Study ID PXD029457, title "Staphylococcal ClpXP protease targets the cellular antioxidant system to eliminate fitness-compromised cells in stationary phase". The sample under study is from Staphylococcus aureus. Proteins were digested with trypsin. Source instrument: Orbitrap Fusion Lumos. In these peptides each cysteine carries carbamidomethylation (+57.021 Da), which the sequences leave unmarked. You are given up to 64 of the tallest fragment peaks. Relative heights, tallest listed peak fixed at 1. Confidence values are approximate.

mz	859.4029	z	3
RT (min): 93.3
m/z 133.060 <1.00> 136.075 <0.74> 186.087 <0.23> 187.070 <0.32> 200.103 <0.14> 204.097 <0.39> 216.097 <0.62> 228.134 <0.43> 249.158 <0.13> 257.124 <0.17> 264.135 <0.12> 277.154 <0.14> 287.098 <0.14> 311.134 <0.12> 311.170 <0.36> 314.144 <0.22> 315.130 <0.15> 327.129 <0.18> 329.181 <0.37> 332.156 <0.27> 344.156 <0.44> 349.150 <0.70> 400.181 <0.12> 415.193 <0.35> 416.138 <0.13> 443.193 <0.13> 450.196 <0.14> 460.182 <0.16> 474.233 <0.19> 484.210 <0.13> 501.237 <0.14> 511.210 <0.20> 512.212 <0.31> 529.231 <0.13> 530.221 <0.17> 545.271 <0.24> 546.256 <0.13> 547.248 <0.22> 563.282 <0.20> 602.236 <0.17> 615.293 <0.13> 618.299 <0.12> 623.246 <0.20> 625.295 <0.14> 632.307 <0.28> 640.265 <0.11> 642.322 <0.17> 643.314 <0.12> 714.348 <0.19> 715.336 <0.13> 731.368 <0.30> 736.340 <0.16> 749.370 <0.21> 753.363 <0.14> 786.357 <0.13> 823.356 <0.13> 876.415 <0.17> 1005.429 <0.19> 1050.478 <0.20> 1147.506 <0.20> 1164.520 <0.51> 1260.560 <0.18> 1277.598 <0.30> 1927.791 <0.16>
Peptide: LNTYASVEGDNIQYGQYISQQAN
Assignment confidence: 0.99
Formula: C111H166N30O41 | Calculated monoisotopic mass: 2575.1827 Da | Mass error: +1.6 ppm | Share of listed intensity explained: 75% | Bond coverage: 10 of 22 | Protein: Chaperone protein ClpB (clpB, Q99VB5) | Protein's organism: Staphylococcus aureus | Residues the ladder does not order: L1-N2, Y4-A5, S6-D10, Q13-I18, S19-Q20
Peak labels:
mz,ion
133.06,y1
136.08,Imm-Y
186.09,y2-H2O
187.07,y2-NH3
200.10,internal QA
204.10,y2
216.10,internal NT
228.13,b2
249.16,internal YI-CO
257.12,internal QQ
277.15,internal YI
287.10,internal GDN
311.17,b3-H2O
314.14,y3-H2O
315.13,y3-NH3
329.18,b3
332.16,y3
344.16,internal SQQ
349.15,internal QYG
400.18,internal GDNI
415.19,internal SQQA
416.14,internal EGDN
443.19,y4-NH3
450.20,internal NTYA
474.23,b4-H2O
512.21,internal YGQY
529.23,y5-H2O
530.22,y5-NH3
545.27,b5-H2O
546.26,b5-NH3
547.25,y5
563.28,b5
632.31,b6-H2O
642.32,y6-H2O
731.37,b7-H2O
1050.48,b10
1164.52,b11
1260.56,b12-NH3
1277.60,b12